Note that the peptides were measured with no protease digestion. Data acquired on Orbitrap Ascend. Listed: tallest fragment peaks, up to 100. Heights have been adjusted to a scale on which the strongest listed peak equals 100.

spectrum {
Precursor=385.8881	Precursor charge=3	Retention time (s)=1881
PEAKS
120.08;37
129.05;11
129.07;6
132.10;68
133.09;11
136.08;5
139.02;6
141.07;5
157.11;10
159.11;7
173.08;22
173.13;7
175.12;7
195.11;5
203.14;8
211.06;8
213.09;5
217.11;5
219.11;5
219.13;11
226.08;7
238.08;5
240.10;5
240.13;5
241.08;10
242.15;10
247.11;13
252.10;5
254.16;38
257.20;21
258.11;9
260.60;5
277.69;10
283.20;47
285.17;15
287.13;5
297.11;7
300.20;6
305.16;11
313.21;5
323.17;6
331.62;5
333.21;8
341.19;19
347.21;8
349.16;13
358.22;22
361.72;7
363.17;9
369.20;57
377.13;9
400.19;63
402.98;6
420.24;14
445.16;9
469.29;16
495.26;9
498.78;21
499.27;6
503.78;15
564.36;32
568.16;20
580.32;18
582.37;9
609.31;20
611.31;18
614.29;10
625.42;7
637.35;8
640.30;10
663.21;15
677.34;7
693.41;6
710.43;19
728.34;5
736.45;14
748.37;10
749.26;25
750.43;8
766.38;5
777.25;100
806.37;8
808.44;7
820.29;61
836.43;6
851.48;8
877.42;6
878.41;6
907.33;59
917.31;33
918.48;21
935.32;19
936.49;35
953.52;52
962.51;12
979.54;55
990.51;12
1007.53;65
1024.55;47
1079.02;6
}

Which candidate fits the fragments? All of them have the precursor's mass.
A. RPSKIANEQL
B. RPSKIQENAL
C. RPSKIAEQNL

Choice B, RPSKIQENAL. Matched ions (b and y): 6 for A, 10 for B and 6 for C.

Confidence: high
Labelled peaks:
y1 132.10
b9-17 1007.53
b8 953.52
b9 1024.55
b2 254.16
b8-17 936.49
b5-18 564.36
b6 710.43
b3 341.19
b4 469.29
b9-18^2 503.78
b7^2 420.24
b5 582.37
b6-17^2 347.21
y2 203.14
b6-17 693.41